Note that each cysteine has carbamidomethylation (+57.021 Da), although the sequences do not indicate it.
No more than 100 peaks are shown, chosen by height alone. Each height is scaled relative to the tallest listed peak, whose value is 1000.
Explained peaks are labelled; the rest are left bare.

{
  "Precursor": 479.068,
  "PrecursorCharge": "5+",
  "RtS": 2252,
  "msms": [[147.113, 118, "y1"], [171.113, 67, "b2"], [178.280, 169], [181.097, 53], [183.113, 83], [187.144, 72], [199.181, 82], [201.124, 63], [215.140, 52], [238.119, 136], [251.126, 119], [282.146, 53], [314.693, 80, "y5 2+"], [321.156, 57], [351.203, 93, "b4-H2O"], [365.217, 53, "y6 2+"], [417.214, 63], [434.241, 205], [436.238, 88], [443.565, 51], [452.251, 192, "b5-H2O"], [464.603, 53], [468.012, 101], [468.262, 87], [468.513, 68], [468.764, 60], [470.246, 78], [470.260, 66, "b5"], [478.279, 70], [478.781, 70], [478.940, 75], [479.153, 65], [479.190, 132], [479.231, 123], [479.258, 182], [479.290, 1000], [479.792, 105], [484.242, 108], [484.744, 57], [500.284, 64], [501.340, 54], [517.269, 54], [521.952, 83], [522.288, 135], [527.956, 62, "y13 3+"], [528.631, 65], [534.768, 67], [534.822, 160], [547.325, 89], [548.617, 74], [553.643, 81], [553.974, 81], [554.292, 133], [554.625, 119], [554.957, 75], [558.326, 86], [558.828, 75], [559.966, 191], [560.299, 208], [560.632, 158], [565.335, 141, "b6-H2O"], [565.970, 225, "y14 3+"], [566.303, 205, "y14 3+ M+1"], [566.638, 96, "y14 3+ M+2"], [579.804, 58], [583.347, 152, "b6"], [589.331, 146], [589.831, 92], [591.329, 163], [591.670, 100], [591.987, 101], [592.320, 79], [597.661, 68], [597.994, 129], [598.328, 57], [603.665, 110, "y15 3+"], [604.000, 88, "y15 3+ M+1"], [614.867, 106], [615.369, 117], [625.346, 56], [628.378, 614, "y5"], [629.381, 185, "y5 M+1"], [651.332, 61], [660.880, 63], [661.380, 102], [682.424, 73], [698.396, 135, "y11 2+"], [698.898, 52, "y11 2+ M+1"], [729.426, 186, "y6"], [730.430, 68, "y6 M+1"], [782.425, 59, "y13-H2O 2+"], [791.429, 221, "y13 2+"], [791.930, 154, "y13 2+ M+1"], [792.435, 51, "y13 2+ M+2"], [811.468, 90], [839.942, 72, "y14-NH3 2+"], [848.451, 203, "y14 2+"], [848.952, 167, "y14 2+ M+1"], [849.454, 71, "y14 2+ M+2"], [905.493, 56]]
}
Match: LGPTTLLNGELRPYHTPLRDK
Certainty: 99%
Modified residues: none; Elemental formula: C107H175N31O31; Bond coverage: 9 of 20; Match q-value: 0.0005; Source protein: Uncharacterized protein KIAA1671 (KIAA1671, Q9BY89); Organism: Homo sapiens; Neutral mass: 2390.304 Da

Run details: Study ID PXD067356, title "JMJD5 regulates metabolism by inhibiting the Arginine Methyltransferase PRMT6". The study covers Homo sapiens and Mus musculus. The sample: genotype: JMJD5 wild type. Proteins were cut into peptides with trypsin. Instrument: Orbitrap Fusion Lumos (fragmentation by HCD).